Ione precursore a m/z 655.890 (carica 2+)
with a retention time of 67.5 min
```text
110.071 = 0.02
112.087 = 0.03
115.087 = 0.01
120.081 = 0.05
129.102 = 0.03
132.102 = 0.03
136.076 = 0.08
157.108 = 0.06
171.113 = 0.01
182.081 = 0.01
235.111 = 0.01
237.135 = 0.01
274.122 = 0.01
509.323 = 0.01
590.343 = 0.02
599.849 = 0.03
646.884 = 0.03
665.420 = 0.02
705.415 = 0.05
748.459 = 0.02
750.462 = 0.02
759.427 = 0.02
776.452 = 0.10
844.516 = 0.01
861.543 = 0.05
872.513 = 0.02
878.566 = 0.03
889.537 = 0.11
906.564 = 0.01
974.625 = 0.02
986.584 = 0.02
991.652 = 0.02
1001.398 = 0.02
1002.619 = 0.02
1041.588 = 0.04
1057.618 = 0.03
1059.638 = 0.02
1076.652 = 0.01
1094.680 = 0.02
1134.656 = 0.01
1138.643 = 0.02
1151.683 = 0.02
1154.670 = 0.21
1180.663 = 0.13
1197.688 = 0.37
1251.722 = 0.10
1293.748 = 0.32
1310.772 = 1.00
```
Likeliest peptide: RPAALRGALLGCL
Confidence: 99%
Modifications: none
Chemical formula: C57H103N19O14S
Calculated mass: 1309.7653 Da
Share of listed intensity explained: 54%
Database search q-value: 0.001
From protein: Ribonuclease T2 (RNASET2, O00584)
Protein positions: 2-14
Taxon: Homo sapiens
Order not fixed by the main ion series: A4-L5, G7-L9, L10-G11
Ions assigned:
```text
110.071 = 0.02 [?]
112.087 = 0.03 [R-NH3 immonium]
115.087 = 0.01 [?]
120.081 = 0.05 [?]
129.102 = 0.03 [?]
132.102 = 0.03 [y1]
136.076 = 0.08 [?]
157.108 = 0.06 [?]
171.113 = 0.01 [?]
182.081 = 0.01 [?]
235.111 = 0.01 [y2]
237.135 = 0.01 [b2-NH3]
274.122 = 0.01 [y3-H2O]
509.323 = 0.01 [b5]
590.343 = 0.02 [b12++]
599.849 = 0.03 [?]
646.884 = 0.03 [p-H2O++]
665.420 = 0.02 [b6]
705.415 = 0.05 [b7-NH3]
748.459 = 0.02 [?]
750.462 = 0.02 [?]
759.427 = 0.02 [?]
776.452 = 0.10 [b8-NH3]
844.516 = 0.01 [?]
861.543 = 0.05 [?]
872.513 = 0.02 [?]
878.566 = 0.03 [a9]
889.537 = 0.11 [b9-NH3]
906.564 = 0.01 [b9]
974.625 = 0.02 [?]
986.584 = 0.02 [y10]
991.652 = 0.02 [?]
1001.398 = 0.02 [?]
1002.619 = 0.02 [b10-NH3]
1041.588 = 0.04 [?]
1057.618 = 0.03 [y11]
1059.638 = 0.02 [b11-NH3]
1076.652 = 0.01 [?]
1094.680 = 0.02 [?]
1134.656 = 0.01 [?]
1138.643 = 0.02 [?]
1151.683 = 0.02 [?]
1154.670 = 0.21 [y12]
1180.663 = 0.13 [?]
1197.688 = 0.37 [?]
1251.722 = 0.10 [?]
1293.748 = 0.32 [?]
1310.772 = 1.00 [p]
```

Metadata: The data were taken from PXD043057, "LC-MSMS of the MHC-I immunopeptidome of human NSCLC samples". The sample was obtained from Homo sapiens. The sample: material: lung tumor tissue; clinical group: non-small cell lung carcinoma; extract: MHC class I immunoprecipitation (W6/32), eluted peptides. No protease was used to prepare these peptides. The mass spectrometer used for acquisition was orbitrap.